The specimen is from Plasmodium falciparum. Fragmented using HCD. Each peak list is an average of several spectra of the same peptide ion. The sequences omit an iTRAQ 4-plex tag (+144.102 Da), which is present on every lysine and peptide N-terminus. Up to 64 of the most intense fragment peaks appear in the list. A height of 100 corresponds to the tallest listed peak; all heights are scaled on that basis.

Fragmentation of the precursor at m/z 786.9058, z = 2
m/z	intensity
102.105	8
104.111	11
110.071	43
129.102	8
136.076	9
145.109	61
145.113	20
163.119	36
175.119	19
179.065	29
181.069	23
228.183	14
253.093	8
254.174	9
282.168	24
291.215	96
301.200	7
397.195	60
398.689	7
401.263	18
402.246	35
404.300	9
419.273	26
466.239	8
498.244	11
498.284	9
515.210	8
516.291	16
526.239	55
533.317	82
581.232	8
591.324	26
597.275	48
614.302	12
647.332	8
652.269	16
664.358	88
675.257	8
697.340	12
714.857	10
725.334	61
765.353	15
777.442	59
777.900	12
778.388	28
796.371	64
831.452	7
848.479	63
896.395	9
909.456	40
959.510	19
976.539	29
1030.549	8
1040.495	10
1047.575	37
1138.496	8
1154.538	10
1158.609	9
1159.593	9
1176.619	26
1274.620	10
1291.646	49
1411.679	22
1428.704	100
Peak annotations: 291.215 y1, 419.273 y2, 533.317 y3, 664.358 y4, 777.442 y5, 848.479 y6, 976.539 y7, 1047.575 y8, 1176.619 y9, 1291.646 y10, 282.168 b1, 397.195 b2, 526.239 b3, 597.275 b4, 725.334 b5, 796.371 b6, 398.689 b6++, 909.456 b7, 1040.495 b8, 1154.538 b9, 401.263 y2-H2O, 402.246 y2-NH3, 516.291 y3-NH3, 647.332 y4-NH3, 831.452 y6-NH3, 959.510 y7-NH3, 1030.549 y8-NH3, 1158.609 y9-H2O, 1159.593 y9-NH3, 1274.620 y10-NH3, 254.174 a1, 498.244 a3, 697.340 a5, 777.900 precursor-H2O++, 778.388 precursor-NH3++, 110.071 Imm-H, 145.109 cleaved tag
Proposed sequence: HDEAQALMNQK [near certain, 99%]
Chemical formula: C60[13C]6H109N19[15N]2O21S
Theoretical neutral mass: 1571.7970 Da
Intensity explained: 73%
Cleavages seen: 10 of 10
Residues the ladder does not order: none